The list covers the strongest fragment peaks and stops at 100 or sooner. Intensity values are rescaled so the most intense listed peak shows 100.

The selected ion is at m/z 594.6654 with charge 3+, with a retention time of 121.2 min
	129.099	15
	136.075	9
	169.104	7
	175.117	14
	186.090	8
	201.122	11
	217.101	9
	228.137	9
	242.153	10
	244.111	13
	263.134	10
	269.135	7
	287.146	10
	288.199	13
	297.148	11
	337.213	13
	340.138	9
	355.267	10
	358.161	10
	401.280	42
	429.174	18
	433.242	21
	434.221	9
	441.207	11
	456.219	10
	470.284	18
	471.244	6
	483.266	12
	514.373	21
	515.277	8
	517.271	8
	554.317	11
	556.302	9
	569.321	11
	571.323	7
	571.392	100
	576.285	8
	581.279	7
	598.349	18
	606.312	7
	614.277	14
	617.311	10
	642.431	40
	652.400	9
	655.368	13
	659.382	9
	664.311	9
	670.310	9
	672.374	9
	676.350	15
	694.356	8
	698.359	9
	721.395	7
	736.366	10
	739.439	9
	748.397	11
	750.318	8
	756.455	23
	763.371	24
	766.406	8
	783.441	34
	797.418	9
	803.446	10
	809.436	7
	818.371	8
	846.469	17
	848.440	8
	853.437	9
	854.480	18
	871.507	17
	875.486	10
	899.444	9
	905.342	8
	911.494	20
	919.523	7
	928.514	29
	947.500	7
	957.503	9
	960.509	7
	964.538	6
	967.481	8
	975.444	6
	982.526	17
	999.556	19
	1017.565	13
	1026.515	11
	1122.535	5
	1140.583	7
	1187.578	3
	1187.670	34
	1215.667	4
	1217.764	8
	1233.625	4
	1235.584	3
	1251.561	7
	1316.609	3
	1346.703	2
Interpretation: KLLDQGQAGDNAGLLLR (prob. 99%)
Elemental formula: C76H132N24O25
Calculated monoisotopic mass: 1780.9795 Da
Precursor error: -2.9 ppm
Explained intensity: 40%
Bonds covered: 13 of 16
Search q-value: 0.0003
Neutral mass: 1780.974 Da
Order not shown by the fragments: K1-L3, D4-Q5
Fragment matches:
y1 175.12
y2 288.20
b3 355.27
y3 401.28
int DQGQ 429.17
y4 514.37
y5 571.39
b5 598.35
b12++ 606.31
y6 642.43
b6 655.37
y7-NH3 739.44
b7-NH3 766.41
b7 783.44
b8 854.48
y8 871.51
b9 911.49
y9 928.51
y10-NH3 982.53
y10 999.56
b10 1026.52
b11-H2O 1122.54
b11 1140.58

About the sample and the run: Peptides were produced with trypsin as the protease. For these measurements the instrument was TripleTOF 5600.